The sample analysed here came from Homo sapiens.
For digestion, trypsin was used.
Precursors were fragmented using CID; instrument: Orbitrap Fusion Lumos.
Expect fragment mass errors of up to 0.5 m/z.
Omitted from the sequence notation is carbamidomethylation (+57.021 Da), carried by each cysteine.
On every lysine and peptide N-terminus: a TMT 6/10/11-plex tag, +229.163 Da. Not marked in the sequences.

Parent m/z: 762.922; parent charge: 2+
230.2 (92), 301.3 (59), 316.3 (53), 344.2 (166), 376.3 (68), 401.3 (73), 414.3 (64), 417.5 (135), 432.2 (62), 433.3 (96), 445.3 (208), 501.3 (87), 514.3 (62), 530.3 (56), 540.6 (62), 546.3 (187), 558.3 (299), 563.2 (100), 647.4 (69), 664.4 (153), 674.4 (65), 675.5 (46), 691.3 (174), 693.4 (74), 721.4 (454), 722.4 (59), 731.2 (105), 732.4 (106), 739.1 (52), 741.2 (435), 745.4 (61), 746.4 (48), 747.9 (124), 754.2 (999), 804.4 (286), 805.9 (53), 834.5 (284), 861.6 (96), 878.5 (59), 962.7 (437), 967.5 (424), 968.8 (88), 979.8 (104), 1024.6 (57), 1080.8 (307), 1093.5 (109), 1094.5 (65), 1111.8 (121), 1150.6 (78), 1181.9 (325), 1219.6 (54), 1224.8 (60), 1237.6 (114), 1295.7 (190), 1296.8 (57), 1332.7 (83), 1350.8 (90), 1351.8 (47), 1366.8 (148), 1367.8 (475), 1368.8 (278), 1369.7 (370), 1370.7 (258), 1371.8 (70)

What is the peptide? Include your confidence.
  NTLYLQMGSLR: almost certain

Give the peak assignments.
a1 316.3 | b1 344.2 | y4-H2O 414.3 | y4 432.2 | b2 445.3 | a3 530.3 | y5-NH3 546.3 | b3 558.3 | y5 563.2 | y6-NH3 674.4 | y6 691.3 | a4 693.4 | b4 721.4 | b4 isotope 722.4 | prec-H2O²⁺ 754.2 | y7 804.4 | b5 834.5 | b6 962.7 | y8 967.5 | y9 1080.8 | b7 1093.5 | b7 isotope 1094.5 | b8 1150.6 | b9-H2O 1219.6 | b9 1237.6 | b10-H2O 1332.7 | b10 1350.8 | b10 isotope 1351.8

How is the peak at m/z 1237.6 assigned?
m/z 1237.6 is due to b9, that is, the first 9 residues (NTLYLQMGS), charge 1+.

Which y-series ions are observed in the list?
y4, y5, y6, y7, y8 and y9.